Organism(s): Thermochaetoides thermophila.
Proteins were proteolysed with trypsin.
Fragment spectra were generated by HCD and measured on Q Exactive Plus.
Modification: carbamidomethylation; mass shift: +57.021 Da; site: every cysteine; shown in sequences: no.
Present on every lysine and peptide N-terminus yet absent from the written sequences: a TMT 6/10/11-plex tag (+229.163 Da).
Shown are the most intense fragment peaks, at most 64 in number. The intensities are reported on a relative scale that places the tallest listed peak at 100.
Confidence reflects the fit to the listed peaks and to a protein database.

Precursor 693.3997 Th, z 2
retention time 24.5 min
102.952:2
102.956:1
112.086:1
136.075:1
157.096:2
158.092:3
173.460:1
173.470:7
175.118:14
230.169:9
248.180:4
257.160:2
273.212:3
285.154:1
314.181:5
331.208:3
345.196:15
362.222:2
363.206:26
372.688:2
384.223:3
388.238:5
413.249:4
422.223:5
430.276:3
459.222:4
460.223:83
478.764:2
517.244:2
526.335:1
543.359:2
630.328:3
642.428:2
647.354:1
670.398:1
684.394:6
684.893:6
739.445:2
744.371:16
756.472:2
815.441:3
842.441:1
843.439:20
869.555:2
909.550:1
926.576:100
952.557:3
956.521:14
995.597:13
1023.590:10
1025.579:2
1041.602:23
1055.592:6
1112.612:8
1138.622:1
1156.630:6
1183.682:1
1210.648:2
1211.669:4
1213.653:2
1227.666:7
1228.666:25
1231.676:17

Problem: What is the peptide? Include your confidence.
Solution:
1) DN[Deamidated]GLNVIVGVR (confident, 99%)

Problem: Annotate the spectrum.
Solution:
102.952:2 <n/a>
102.956:1 <n/a>
112.086:1 <imm(R-NH3)>
136.075:1 <n/a>
157.096:2 <VG internal>
158.092:3 <y1-NH3>
173.460:1 <n/a>
173.470:7 <n/a>
175.118:14 <y1>
230.169:9 <cleaved tag>
248.180:4 <n/a>
257.160:2 <y2-NH3>
273.212:3 <n/a>
285.154:1 <GLN internal>
314.181:5 <y3-NH3>
331.208:3 <y3>
345.196:15 <b1>
362.222:2 <n/a>
363.206:26 <n/a>
372.688:2 <n/a>
384.223:3 <GLNV internal>
388.238:5 <n/a>
413.249:4 <y4-NH3>
422.223:5 <n/a>
430.276:3 <y4>
459.222:4 <n/a>
460.223:83 <b2>
478.764:2 <n/a>
517.244:2 <b3>
526.335:1 <y5-NH3>
543.359:2 <y5>
630.328:3 <b4>
642.428:2 <y6>
647.354:1 <n/a>
670.398:1 <n/a>
684.394:6 <parent-H2O²⁺>
684.893:6 <parent-H2O²⁺ iso1>
739.445:2 <y7-NH3>
744.371:16 <b5>
756.472:2 <y7>
815.441:3 <a6>
842.441:1 <n/a>
843.439:20 <b6>
869.555:2 <y8>
909.550:1 <y9-NH3>
926.576:100 <y9>
952.557:3 <n/a>
956.521:14 <b7>
995.597:13 <n/a>
1023.590:10 <n/a>
1025.579:2 <n/a>
1041.602:23 <y10>
1055.592:6 <b8>
1112.612:8 <b9>
1138.622:1 <n/a>
1156.630:6 <n/a>
1183.682:1 <n/a>
1210.648:2 <n/a>
1211.669:4 <n/a>
1213.653:2 <n/a>
1227.666:7 <n/a>
1228.666:25 <n/a>
1231.676:17 <n/a>

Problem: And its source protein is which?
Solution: Ketol-acid reductoisomerase, mitochondrial (CTHT_0051680, G0SDG3, Chaetomium thermophilum), residues 107 to 117.

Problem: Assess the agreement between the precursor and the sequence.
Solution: Referenced to the computed m/z of 693.4011, the error is -2.1 ppm.

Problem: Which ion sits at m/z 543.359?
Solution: What appears at m/z 543.359 is y5, namely the last 5 residues (IVGVR), charge 1+.

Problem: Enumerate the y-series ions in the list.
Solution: y1, y3, y4, y5, y6, y7, y8, y9 and y10.